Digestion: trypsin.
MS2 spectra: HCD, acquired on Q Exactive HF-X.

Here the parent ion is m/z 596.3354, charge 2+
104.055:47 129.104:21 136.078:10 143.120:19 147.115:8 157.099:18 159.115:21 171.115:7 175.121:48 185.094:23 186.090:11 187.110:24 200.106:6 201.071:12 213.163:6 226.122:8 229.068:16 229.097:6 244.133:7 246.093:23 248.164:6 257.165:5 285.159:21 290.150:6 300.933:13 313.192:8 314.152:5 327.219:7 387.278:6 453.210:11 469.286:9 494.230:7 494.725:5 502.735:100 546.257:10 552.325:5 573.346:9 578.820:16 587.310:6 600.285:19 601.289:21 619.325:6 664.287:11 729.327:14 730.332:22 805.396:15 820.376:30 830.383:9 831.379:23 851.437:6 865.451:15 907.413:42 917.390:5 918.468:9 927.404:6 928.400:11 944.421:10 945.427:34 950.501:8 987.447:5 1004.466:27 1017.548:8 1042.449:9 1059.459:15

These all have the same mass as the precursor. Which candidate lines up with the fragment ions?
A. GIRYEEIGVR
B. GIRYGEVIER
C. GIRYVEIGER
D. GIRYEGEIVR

Candidate D, GIRYEGEIVR.

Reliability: very high, 99%
Peaks accounted for:
y1	175.12
y3	387.28
y5	573.35
y7	865.45
b2	171.12
b3	327.22
b5	619.33
b7	805.40
b8	918.47
b9	1017.55
y2-NH3	257.17
a2	143.12
imm(Y)	136.08
Likely interfering peptide: MNNTEFYDR (2+), giving b2 246.09, y2 290.15, y4 600.29, y5 729.33, y6 830.38, y7 944.42